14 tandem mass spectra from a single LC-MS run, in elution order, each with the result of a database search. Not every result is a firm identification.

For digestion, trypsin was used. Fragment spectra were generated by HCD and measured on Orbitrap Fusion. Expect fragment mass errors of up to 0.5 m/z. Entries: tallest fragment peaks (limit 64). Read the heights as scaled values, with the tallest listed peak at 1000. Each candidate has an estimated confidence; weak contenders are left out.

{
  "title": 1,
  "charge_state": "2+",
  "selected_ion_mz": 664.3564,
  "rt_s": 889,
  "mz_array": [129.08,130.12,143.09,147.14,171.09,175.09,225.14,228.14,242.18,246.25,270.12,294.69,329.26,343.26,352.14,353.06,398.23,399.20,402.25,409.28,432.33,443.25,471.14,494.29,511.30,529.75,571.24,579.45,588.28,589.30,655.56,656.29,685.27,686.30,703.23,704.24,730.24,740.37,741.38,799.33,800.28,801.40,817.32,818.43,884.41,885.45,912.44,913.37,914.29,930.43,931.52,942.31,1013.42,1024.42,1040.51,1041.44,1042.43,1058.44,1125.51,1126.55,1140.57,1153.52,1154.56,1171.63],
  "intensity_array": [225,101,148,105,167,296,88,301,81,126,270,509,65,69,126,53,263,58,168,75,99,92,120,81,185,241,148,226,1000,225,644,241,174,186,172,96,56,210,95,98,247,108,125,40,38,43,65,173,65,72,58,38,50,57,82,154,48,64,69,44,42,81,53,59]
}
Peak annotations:
a(2)	143.09
b(2)	171.09
y(1)	175.09
y(2)-H2O	228.14
a(3)	242.18
y(2)	246.25
b(3)	270.12
y(6)-H2O²⁺	343.26
y(6)²⁺	352.14
b(4)	398.23
b(4) iso1	399.20
y(3)	402.25
y(7)²⁺	409.28
b(5)-NH3	494.29
b(5)	511.30
y(9)²⁺	529.75
y(5)-NH3	571.24
y(10)²⁺	579.45
y(5)	588.28
y(5) iso1	589.30
precursor-H2O²⁺	655.56
y(6)-H2O	685.27
y(6)-NH3	686.30
y(6)	703.23
y(6) iso1	704.24
b(7)	740.37
b(7) iso1	741.38
y(7)-H2O	799.33
y(7)	817.32
y(7) iso1	818.43
y(8)-H2O	912.44
y(8)	930.43
y(9)-H2O	1040.51
y(9)-NH3	1041.44
y(9)-NH3 iso1	1042.43
y(9)	1058.44
a(11)	1125.51
y(10)-NH3	1140.57
b(11)	1153.52
b(11) iso1	1154.56
Shortlist:
- GLVQINN[Deamidated]GERAR (99%)
Precursor error: -1.6 ppm; Share of listed intensity explained: 71%; Observed mass: 1326.698 Da

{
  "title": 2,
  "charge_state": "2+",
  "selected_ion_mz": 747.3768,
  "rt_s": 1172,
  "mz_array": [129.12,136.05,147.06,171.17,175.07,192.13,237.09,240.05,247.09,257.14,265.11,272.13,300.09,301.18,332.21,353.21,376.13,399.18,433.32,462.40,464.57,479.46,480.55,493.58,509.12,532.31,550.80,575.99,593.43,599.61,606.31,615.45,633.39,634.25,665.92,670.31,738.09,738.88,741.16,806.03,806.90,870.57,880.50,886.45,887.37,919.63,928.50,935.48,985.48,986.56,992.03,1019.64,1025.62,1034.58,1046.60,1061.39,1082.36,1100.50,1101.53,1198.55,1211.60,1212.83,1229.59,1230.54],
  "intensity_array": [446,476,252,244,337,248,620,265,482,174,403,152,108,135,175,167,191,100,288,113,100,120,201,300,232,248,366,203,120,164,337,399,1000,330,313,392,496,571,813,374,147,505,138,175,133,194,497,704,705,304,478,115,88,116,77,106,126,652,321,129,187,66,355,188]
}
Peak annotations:
y(1)-H2O	129.12
y(1)	147.06
a(2)	237.09
b(2)-H2O	247.09
y(2)-H2O	257.14
b(2)	265.11
y(3)	332.21
b(3)-H2O	376.13
y(4)	433.32
y(10)²⁺	493.58
b(4)	509.12
y(5)	532.31
y(11)²⁺	550.80
y(12)²⁺	615.45
y(13)²⁺	665.92
precursor-H2O²⁺	738.09
y(9)	928.50
y(10)	985.48
y(10) iso1	986.56
b(10)	1061.39
y(11)	1100.50
y(11) iso1	1101.53
y(12)-H2O	1211.60
y(12)	1229.59
y(12) iso1	1230.54
Shortlist:
- YTEN[Deamidated]GPEGLVTGKK (99%)
Precursor error: -1.3 ppm; Share of listed intensity explained: 46%; Observed mass: 1492.739 Da

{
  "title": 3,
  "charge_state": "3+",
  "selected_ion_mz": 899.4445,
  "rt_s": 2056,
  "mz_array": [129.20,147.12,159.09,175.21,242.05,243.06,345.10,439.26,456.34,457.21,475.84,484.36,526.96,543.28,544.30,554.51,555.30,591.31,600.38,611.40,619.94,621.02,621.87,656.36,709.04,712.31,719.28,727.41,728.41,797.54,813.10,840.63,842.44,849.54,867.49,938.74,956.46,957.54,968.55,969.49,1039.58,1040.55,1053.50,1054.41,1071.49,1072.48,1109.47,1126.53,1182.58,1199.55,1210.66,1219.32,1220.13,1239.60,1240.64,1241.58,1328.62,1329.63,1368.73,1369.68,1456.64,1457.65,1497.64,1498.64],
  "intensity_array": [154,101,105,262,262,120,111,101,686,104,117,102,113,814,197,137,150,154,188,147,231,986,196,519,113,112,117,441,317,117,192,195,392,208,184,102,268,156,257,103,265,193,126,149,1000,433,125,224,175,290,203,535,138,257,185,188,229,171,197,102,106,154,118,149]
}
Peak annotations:
b(2)	159.09
y(1)	175.21
b(3)-H2O	242.05
y(4)-NH3	439.26
y(4)	456.34
y(4) iso1	457.21
y(5)	543.28
y(5) iso1	544.30
y(11)²⁺	600.38
b(12)-H2O²⁺	611.40
y(6)	656.36
b(7)	712.31
y(7)	727.41
y(22)³⁺ or b(15)²⁺	813.10
y(8)	842.44
b(9)	968.55
b(9) iso1	969.49
b(10)	1039.58
b(10) iso1	1040.55
y(10)-H2O	1053.50
y(10)	1071.49
y(10) iso1	1072.48
b(11)-NH3	1109.47
b(11)	1126.53
y(11)-NH3	1182.58
y(11)	1199.55
y(22)²⁺	1219.32
b(12)	1239.60
b(12) iso1	1240.64
y(12)	1328.62
y(12) iso1	1329.63
b(13)	1368.73
b(13) iso1	1369.68
y(13)	1457.65
b(14)	1497.64
Shortlist:
- ASTPAQRQQASLEEQNN[Deamidated]DALSPAIR (65%)
- ASTPAQRQQASLEEQN[Deamidated]NDALSPAIR (35%)
The fragments leave the site open.
Observed mass: 2695.312 Da

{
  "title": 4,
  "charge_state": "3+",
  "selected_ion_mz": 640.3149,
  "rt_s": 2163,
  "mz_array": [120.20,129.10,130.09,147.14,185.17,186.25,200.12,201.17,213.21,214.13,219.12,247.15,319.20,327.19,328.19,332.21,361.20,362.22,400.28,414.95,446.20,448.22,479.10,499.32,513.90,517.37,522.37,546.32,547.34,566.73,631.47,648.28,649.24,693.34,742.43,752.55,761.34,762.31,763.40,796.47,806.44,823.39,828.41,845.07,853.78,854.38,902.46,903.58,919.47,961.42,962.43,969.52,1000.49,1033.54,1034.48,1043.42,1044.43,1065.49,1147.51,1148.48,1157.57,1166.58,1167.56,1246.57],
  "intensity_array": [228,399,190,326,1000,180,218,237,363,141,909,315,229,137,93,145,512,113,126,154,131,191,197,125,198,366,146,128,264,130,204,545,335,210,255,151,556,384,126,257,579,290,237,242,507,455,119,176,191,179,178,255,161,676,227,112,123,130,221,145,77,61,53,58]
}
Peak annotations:
imm. F	120.20
y(1)-H2O	129.10
y(1)	147.14
a(2)	185.17
b(2)	213.21
y(4)	479.10
y(14)²⁺	796.47
y(15)-H2O²⁺	845.07
y(15)²⁺	853.78
y(16)²⁺	903.58
b(9)	919.47
y(8)	1000.49
y(9)	1147.51
y(9) iso1	1148.48
y(10)	1246.57
Shortlist:
- LVDSNGSVFYSRN[Deamidated]GQFK (95%)
Precursor error: +0.4 ppm; Share of listed intensity explained: 27%; Observed mass: 1917.923 Da

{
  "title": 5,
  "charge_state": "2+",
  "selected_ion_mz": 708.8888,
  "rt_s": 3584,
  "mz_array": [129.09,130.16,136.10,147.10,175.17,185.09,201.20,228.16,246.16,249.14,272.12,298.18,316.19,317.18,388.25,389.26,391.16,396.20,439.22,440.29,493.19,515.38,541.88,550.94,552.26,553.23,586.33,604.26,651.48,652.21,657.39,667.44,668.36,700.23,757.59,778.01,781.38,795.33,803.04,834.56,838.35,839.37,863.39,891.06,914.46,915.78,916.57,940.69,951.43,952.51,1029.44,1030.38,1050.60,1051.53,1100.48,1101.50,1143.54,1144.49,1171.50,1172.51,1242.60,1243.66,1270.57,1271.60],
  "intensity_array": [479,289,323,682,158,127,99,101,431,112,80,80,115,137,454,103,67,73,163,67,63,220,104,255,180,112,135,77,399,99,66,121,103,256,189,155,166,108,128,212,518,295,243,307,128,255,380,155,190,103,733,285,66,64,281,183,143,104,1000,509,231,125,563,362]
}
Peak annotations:
y(1)-H2O	129.09
y(1)	147.10
b(2)-H2O	185.09
y(2)-H2O	228.16
y(2)	246.16
b(3)-H2O	298.18
b(3)	316.19
y(3)	317.18
y(4)	388.25
y(4) iso1	389.26
b(9)²⁺	515.38
b(11)²⁺ or y(6)-H2O	586.33
y(6)	604.26
y(12)²⁺	651.48
b(7)-H2O	795.33
b(8)	914.46
b(9)	1029.44
b(9) iso1	1030.38
b(10)	1100.48
a(11)	1143.54
b(11)	1171.50
b(11) iso1	1172.51
a(12)	1242.60
b(12)	1270.57
b(12) iso1	1271.60
Shortlist:
- DSIIRDLTDAAVK (99%)
Precursor error: +0.7 ppm; Share of listed intensity explained: 54%; Observed mass: 1415.763 Da; Peptide ends: one end was not made by the enzyme

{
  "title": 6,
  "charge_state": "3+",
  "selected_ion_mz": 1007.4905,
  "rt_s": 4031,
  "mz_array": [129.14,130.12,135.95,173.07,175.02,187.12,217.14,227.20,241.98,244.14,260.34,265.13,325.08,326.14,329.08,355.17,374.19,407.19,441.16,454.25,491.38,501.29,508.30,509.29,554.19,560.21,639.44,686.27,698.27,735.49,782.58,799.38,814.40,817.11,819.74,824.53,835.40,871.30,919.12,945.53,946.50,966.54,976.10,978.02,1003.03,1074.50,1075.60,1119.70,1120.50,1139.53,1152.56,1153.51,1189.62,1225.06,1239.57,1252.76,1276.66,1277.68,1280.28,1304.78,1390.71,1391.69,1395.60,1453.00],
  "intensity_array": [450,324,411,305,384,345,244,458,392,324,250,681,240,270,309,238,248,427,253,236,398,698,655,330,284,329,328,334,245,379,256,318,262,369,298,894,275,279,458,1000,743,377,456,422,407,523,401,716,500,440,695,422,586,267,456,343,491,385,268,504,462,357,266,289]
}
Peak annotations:
b(2)	173.07
b(4)-H2O	355.17
y(3)	407.19
y(4)	508.30
b(7)-NH3 or b(14)-H2O²⁺	698.27
y(6)	735.49
b(8)-NH3	835.40
y(8)	945.53
y(8) iso1	946.50
b(9)	966.54
y(9)	1074.50
y(9) iso1	1075.60
b(11)	1152.56
b(11) iso1	1153.51
y(10)	1189.62
b(12)	1239.57
y(11)	1276.66
y(11) iso1	1277.68
y(12)	1390.71
y(12) iso1	1391.69
b(14)-H2O	1395.60
Shortlist:
- ATSINLDHNSVSSSSENSDEPLNLTFIK picked at isotope +1 (95%)
Share of listed intensity explained: 37%; From protein: Zinc finger E-box-binding homeobox 2 (Zeb2, Q9R0G7); Observed mass: 3019.450 Da (M+1 peak)

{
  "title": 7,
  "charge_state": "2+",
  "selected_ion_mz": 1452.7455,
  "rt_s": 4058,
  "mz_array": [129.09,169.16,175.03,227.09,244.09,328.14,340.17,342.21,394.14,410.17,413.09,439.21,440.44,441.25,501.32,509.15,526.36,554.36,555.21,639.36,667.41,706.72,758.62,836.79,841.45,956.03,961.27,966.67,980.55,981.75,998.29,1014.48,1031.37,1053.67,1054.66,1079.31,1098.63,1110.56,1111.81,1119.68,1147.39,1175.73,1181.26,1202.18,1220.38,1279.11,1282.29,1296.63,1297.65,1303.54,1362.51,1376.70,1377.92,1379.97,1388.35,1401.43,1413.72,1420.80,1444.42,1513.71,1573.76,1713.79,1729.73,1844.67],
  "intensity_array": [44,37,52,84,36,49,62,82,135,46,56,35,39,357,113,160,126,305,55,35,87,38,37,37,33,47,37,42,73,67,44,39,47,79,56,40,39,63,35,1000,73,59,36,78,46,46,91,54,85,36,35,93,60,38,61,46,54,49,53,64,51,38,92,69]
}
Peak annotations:
y(1)	175.03
b(2)	227.09
b(3)	342.21
b(4)	441.25
y(5)	501.32
a(5)	526.36
b(5)	554.36
b(5) iso1	555.21
a(6)	639.36
b(6)	667.41
y(9)	1014.48
y(20)²⁺	1119.68
b(11)	1175.73
y(23)²⁺	1282.29
y(15)	1729.73
y(16)	1844.67
Shortlist:
- ILDVLIPPAKN[Deamidated]NWGQTEQQQEPSAAR (75%)
- ILDVLIPPAKNNWGQ[Deamidated]TEQQQEPSAAR (5%)
- anything else (20%)
The fragments leave the site open.
Observed mass: 2903.476 Da

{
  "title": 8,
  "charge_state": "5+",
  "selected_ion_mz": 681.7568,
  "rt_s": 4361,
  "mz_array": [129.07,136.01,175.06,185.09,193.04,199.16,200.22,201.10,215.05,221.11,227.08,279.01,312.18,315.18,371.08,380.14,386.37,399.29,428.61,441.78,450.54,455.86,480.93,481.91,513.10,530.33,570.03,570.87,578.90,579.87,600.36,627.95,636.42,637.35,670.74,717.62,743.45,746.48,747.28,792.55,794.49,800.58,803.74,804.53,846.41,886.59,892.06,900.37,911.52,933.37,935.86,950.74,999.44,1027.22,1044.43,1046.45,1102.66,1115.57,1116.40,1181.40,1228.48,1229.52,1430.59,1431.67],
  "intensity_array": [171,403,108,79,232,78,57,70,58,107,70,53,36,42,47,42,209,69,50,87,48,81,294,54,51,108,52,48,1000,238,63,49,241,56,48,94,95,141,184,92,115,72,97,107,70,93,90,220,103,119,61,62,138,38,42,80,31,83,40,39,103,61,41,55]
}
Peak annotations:
imm. Y	136.01
y(1)	175.06
a(2)	193.04
b(2)	221.11
y(8)²⁺	480.93
y(9)²⁺	530.33
y(10)²⁺	578.90
b(5)	600.36
y(11)²⁺	636.42
y(13)²⁺	746.48
y(14)²⁺	803.74
b(16)²⁺	900.37
y(25)³⁺	935.86
b(9)	1044.43
b(10)	1115.57
b(10) iso1	1116.40
y(21)²⁺	1181.40
b(11)	1228.48
b(11) iso1	1229.52
Shortlist:
- GYEIHISDEALKLLSEN[Deamidated]GYDPVYGARPLKR (45%)
- anything else (55%)
Observed mass: 3403.748 Da

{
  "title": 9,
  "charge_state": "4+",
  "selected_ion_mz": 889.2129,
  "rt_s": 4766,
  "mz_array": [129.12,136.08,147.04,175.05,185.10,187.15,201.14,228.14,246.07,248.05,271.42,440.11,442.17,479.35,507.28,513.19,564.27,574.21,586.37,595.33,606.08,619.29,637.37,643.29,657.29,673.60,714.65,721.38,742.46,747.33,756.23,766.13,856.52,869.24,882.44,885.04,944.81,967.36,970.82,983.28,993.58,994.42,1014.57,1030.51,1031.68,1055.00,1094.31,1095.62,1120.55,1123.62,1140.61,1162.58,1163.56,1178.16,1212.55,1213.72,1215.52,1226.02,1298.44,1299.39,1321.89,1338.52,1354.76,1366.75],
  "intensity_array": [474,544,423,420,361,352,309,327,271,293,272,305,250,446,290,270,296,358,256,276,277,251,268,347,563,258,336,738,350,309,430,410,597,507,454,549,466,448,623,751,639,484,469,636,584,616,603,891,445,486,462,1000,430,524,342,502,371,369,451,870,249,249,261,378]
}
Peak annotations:
y(1)-H2O	129.12
imm. Y	136.08
y(1)	147.04
y(2)	248.05
y(10)²⁺	564.27
y(5)	574.21
b(6)	595.33
y(16)³⁺	606.08
b(12)²⁺	657.29
y(20)³⁺	714.65
y(6)	721.38
b(14)²⁺	742.46
y(9)	1014.57
y(21)²⁺	1120.55
y(22)²⁺ or b(22)²⁺	1178.16
b(23)²⁺	1213.72
y(24)²⁺	1299.39
Shortlist:
- LGVSTHDDMEIDVALAARPSYIALGHVFPTQTK picked at isotope +1 (99%)
Share of listed intensity explained: 28%; Observed mass: 3552.822 Da (M+1 peak)

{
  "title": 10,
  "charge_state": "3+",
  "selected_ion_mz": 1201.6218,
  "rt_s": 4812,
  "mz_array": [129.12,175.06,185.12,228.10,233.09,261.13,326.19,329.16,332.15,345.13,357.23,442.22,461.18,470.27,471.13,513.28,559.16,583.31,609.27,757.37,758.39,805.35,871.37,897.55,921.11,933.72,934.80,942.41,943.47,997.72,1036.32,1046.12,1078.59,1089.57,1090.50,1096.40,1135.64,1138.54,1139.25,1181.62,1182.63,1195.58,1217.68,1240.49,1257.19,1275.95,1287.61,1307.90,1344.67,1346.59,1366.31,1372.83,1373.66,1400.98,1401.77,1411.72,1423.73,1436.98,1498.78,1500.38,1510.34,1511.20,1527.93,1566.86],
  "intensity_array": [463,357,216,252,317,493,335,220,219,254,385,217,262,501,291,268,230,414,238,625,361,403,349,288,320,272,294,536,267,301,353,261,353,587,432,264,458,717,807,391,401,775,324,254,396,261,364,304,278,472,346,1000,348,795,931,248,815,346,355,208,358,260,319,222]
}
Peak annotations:
b(2)	129.12
y(1)	175.06
b(3)	228.10
a(4)	329.16
y(3)	345.13
b(4)	357.23
a(5)	442.22
b(5)	470.27
y(5)	513.28
b(6)	583.31
y(11)²⁺	609.27
y(7)	757.37
y(7) iso1	758.39
y(8)	871.37
b(17)²⁺ or b(9)-H2O	897.55
y(9)	942.41
y(9) iso1	943.47
b(19)²⁺	997.72
y(10)	1089.57
y(10) iso1	1090.50
y(32)³⁺	1182.63
precursor-H2O³⁺	1195.58
y(11)	1217.68
b(23)²⁺	1257.19
y(23)²⁺	1275.95
y(12)	1346.59
b(25)²⁺	1366.31
y(25)²⁺	1372.83
y(26)²⁺	1436.98
y(27)²⁺	1510.34
y(28)²⁺ or a(15)	1566.86
Shortlist:
- GAVEIIFKGHQDVEAAQAEYVEKFANPFPAAVR picked at isotope +1 (98%)
Share of listed intensity explained: 49%; From protein: Propionyl-CoA carboxylase beta chain, mitochondrial (Pccb, Q99MN9); Observed mass: 3601.844 Da (M+1 peak)

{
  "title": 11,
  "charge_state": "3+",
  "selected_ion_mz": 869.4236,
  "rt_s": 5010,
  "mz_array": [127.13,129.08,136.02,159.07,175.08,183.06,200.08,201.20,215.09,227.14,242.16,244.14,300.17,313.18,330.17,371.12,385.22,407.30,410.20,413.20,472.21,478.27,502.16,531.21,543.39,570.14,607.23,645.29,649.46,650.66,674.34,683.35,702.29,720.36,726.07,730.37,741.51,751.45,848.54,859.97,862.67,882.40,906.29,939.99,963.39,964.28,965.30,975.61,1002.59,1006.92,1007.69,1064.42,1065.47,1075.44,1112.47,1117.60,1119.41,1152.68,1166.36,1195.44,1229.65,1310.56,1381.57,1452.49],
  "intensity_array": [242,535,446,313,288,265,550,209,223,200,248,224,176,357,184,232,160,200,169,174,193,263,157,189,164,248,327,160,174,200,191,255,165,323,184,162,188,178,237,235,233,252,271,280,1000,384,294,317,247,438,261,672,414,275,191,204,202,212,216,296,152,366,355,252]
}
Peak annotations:
y(1)	175.08
b(2)-NH3	183.06
b(2)	200.08
b(3)	313.18
y(3)	407.30
a(4)	413.20
y(4)	478.27
y(5)	607.23
b(6)	683.35
y(6)-H2O	702.29
y(6)	720.36
b(8)	882.40
y(8)	906.29
y(9)	963.39
y(9) iso1	964.28
y(10)	1064.42
y(10) iso1	1065.47
b(22)²⁺	1166.36
y(11)	1195.44
y(12)	1310.56
y(13)	1381.57
y(14)	1452.49
Shortlist:
- AQLQEIAQTK[Carbamyl]AADMTGADIEAMTR (90%)
Precursor error: +0.5 ppm; Share of listed intensity explained: 44%; Observed mass: 2605.249 Da

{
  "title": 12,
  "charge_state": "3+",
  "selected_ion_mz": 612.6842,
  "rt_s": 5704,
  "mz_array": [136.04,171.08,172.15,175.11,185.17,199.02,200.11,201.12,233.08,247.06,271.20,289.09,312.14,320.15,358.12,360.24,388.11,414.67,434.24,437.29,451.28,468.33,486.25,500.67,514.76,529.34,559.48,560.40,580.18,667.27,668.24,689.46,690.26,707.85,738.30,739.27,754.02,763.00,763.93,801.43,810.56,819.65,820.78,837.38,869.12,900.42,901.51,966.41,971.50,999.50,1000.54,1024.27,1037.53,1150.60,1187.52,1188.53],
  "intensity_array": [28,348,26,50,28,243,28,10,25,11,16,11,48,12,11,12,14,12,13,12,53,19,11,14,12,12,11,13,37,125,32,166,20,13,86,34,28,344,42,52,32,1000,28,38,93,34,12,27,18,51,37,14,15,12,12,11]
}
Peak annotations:
imm. Y	136.04
a(2)	171.08
y(1)	175.11
b(2)	199.02
b(3)	312.14
y(3)	451.28
y(4)	580.18
y(5)	667.27
y(5) iso1	668.24
y(12)²⁺	689.46
y(6)	738.30
y(6) iso1	739.27
y(13)-H2O²⁺	754.02
y(13)²⁺	763.00
y(14)-H2O²⁺	810.56
y(14)²⁺	819.65
y(7)	837.38
y(15)²⁺	869.12
y(8)	966.41
b(9)	999.50
b(9) iso1	1000.54
Shortlist:
- VVLFGK[Acetyl]LAEVASEYLR (40%)
- anything else (60%)
Observed mass: 1835.031 Da

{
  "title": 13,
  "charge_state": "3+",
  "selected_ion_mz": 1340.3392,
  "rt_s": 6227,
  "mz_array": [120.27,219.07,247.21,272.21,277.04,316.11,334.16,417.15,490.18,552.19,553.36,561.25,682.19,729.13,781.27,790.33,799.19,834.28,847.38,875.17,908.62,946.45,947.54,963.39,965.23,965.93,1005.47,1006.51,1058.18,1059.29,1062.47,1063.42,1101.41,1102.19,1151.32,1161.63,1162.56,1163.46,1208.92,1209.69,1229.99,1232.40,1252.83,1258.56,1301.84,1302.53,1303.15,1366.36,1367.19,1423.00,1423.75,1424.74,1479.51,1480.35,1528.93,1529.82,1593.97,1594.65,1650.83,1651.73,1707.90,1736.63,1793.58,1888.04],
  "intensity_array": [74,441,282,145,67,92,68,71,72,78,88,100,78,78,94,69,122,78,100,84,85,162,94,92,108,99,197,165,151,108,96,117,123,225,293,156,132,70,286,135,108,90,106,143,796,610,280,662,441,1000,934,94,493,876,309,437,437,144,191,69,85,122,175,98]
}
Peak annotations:
a(2)	219.07
b(2)	247.21
y(2)	272.21
b(3)-H2O	316.11
b(3)	334.16
b(4)-H2O	417.15
y(4)	490.18
y(5)	561.25
b(8)	834.28
y(17)²⁺	908.62
y(9)	946.45
y(9) iso1	947.54
b(9)	963.39
y(18)²⁺	965.23
y(20)²⁺	1058.18
b(10)	1062.47
y(21)²⁺	1101.41
y(22)²⁺	1151.32
y(23)²⁺	1208.92
y(36)³⁺	1258.56
y(13) or y(25)²⁺	1301.84
y(26)²⁺	1366.36
y(27)²⁺	1423.00
y(28)²⁺	1479.51
y(29)²⁺	1528.93
b(18)-NH3	1888.04
Shortlist:
- FVSTN[Deamidated]GNLEVILEGEDVSGEIRTQEVANAASQVAAFPR (80%)
- FVSTNGN[Deamidated]LEVILEGEDVSGEIRTQEVANAASQVAAFPR (15%)
The fragments leave the site open.
Observed mass: 4017.996 Da

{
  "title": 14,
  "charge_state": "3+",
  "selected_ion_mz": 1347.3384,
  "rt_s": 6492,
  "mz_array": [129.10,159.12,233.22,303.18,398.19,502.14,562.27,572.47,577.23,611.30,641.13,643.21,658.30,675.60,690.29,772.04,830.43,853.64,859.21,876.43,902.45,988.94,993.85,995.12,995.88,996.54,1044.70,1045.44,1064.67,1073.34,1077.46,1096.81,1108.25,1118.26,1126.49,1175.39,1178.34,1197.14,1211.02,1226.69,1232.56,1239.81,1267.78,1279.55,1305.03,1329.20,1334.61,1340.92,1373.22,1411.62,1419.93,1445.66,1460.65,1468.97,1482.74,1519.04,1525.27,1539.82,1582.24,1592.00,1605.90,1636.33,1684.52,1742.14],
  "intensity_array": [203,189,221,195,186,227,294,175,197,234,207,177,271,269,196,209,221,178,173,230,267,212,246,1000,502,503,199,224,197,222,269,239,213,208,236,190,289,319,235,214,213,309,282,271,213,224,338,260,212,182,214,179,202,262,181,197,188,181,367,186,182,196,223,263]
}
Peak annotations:
y(1)-H2O	129.10
imm. W	159.12
b(5)	562.27
y(15)²⁺	853.64
y(18)²⁺	995.12
y(19)²⁺	1044.70
y(9)	1064.67
y(20)²⁺	1118.26
y(32)³⁺	1197.14
b(11)	1232.56
y(26)²⁺	1460.65
y(27)²⁺	1525.27
y(14)	1592.00
Shortlist:
- TAEM[Oxidation]LLGEQENVGWIDFVPGENAETLIEKYNAQLAK picked at isotope +3 (65%)
- TAEM[Oxidation]LLGEQEN[Deamidated]VGWIDFVPGENAETLIEKYNAQLAK picked at isotope +2 (5%)
- anything else (30%)
A deamidated peptide is hard to tell from a heavier isotope of the unmodified one.
Observed mass: 4038.993 Da (M+3 peak)